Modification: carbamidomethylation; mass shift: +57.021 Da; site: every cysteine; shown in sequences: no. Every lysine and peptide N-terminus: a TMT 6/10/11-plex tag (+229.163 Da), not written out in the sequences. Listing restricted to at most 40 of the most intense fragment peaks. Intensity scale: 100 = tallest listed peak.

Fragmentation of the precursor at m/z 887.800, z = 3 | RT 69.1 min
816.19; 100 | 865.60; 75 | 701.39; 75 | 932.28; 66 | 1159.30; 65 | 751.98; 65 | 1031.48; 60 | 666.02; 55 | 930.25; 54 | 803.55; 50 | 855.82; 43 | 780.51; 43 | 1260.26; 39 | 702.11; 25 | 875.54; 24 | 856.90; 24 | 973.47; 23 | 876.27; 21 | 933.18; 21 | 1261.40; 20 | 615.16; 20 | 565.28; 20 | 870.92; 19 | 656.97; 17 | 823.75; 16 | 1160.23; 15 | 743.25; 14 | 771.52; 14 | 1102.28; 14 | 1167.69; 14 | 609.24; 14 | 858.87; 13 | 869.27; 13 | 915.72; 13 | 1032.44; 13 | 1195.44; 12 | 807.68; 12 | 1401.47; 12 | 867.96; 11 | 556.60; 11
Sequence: KAEGATLSNATGAVESTSQAGD[Dehydrated]R
Match probability: 70%
Other possibilities: KAEGATLSNATGAVESTS[Dehydrated]QAGDR (confidence 10%); another sequence or form (confidence 20%)
Positional isomers that this scan does not fully resolve.
Identified fragments (first sequence): 816.19 b13++; 865.60 b14++; 701.39 b10++; 932.28 y9; 1159.30 y12; 751.98 b11++; 1031.48 y10; 666.02 b9++ or y14++; 930.25 b15++; 803.55 y8; 780.51 b12++; 1260.26 y13; 973.47 b16++; 933.18 y9 isotope; 1261.40 y13 isotope; 615.16 y6; 565.28 b7++; 823.75 y17++; 1160.23 y12 isotope; 771.52 b12-H2O++; 1102.28 y11; 609.24 b8++; 1032.44 y10 isotope; 1195.44 b21++

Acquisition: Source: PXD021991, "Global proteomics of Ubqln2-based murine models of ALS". Species listed for the study: Homo sapiens and Mus musculus. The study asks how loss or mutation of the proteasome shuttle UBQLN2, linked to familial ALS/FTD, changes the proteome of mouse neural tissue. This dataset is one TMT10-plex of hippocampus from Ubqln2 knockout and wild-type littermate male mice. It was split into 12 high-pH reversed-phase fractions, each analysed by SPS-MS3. Recorded for this sample: material: hippocampus; tmt channels: Ubqln2 knockout and wild type littermates mixed; method: TMT10-plex SPS-MS3, Orbitrap Fusion; fraction: 4. Digest: trypsin. The spectra were recorded with CID fragmentation. The fragment scans are low resolution (about ±0.5 m/z).